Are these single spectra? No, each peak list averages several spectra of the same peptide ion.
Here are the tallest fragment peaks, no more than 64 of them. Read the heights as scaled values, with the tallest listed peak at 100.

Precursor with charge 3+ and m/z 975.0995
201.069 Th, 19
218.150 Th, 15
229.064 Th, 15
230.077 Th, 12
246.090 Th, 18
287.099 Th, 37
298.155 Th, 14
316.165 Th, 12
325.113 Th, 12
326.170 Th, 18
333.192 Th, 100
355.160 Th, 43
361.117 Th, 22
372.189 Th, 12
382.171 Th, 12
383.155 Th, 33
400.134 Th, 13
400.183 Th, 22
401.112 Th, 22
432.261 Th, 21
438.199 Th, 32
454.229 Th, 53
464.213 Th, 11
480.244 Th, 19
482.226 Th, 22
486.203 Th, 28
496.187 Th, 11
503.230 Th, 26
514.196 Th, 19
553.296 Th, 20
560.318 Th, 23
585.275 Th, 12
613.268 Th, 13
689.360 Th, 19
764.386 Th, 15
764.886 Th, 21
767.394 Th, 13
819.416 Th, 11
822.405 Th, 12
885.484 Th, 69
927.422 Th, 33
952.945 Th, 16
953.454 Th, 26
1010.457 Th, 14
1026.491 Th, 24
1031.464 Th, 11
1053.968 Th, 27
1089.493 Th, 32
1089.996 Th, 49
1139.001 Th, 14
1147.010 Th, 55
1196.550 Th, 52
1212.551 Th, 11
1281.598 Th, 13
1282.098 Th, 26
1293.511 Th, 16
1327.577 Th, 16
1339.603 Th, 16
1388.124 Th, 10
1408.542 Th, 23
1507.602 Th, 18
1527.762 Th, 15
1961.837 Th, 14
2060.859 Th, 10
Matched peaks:
  333.192 y2
  432.261 y3
  560.318 y4
  689.360 y5
  885.484 y7
  1527.762 y12
  764.386 y12 2+
  952.945 y15 2+
  1010.457 y16 2+
  1053.968 y17 2+
  1089.493 y18 2+
  1147.010 y19 2+
  1196.550 y20 2+
  1281.598 y22 2+
  316.165 y2-NH3
  1388.124 y24-NH3 2+
  229.064 b2-H2O
  401.112 b4-H2O
  514.196 b5-H2O
  613.268 b6-H2O
  326.170 int(PVE)
  454.229 int(PVEQ)
  553.296 int(PVEQV)
  764.886 y12 2+ iso1
  953.454 y15 2+ iso1
  1089.996 y18 2+ iso1
  1282.098 y22 2+ iso1
Ranking:
- MN(+0.98)N(+0.98)GLVDASDFDDERNGWPVEQVWK	good, 90%
- MNN(+0.98)GLVDASDFDDERN(+0.98)GWPVEQVWK	speculative, 10%
Modified residues: deamidation on N2 and deamidation on N3 | Formula: C127H183N33O45S | Theoretical neutral mass: 2922.2767 Da | Intensity explained: 53% | Order taken from the database: M1-N3, G4-L5, F11-D13, E14-W18, P19-V20, W24-K25

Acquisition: The material is from Escherichia coli. Fragmentation = HCD.